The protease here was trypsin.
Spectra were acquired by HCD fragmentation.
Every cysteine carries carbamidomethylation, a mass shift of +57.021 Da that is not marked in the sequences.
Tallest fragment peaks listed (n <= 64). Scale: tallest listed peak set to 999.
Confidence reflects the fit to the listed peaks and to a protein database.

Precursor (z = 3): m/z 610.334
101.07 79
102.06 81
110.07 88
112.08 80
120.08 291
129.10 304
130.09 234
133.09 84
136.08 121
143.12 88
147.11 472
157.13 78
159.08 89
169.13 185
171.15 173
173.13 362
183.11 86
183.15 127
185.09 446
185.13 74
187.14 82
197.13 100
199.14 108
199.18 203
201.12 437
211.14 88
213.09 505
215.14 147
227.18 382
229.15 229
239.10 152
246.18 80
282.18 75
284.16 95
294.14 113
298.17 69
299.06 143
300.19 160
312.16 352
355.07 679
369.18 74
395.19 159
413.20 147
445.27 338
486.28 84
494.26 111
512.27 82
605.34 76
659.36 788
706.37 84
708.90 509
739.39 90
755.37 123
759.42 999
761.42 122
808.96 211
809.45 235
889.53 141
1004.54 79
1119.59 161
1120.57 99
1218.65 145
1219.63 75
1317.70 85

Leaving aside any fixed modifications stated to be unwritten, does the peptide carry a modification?
No.

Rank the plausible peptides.
DPVTVVVDDLRLCTVK
P(correct): 99%
Next best: none

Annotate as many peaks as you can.
129.10,y1-H2O
130.09,y1-NH3
147.11,y1
169.13,internal-PV-CO
171.15,internal-VV-CO
173.13,internal-VT-CO
183.11,internal-VT-H2O
185.09,a2
197.13,internal-PV
199.14,internal-VV
201.12,internal-VT
213.09,b2
229.15,y2-NH3
246.18,y2
282.18,internal-VTV-H2O
284.16,a3
294.14,b3-H2O
298.17,internal-PVT
300.19,internal-VTV
312.16,b3
395.19,b4-H2O
413.20,b4
445.27,y7++
494.26,b5-H2O
512.27,b5
659.36,y11++
708.90,y12++
759.42,y13++
808.96,y14++
889.53,y7
1119.59,y9
1218.65,y10

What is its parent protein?
Arf-GAP with coiled-coil, ANK repeat and PH domain-containing protein 1 (ACAP1, Q15027), residues 303 to 318.

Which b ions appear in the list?
b2, b3, b4 and b5.

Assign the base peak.
The identity of the m/z 759.42 peak is y13++: the last 13 residues (TVVVDDLRLCTVK), charge 2+.

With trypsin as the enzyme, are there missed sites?
1 (after R11).